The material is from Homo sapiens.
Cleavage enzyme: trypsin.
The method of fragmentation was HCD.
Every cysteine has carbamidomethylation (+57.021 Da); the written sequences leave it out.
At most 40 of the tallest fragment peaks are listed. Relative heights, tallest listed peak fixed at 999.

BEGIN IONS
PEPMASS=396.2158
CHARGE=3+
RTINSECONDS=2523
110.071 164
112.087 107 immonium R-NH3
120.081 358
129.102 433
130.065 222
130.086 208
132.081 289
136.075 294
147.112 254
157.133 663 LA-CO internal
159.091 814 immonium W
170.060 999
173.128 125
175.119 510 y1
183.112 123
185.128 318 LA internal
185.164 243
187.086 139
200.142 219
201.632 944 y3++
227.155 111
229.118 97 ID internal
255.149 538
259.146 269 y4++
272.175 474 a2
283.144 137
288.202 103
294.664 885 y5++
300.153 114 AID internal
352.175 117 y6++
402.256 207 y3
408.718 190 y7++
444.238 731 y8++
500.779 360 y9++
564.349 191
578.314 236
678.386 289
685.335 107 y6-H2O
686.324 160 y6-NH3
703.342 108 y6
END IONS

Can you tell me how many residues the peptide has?
Length: 10 residues.

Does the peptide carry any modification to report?
Yes: deamidation on N7.

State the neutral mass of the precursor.
1185.626 Da; that is (m/z − 1.00728) times 3.

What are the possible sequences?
{"WLAIDAN(deam)ARR": "almost certain, 99%"}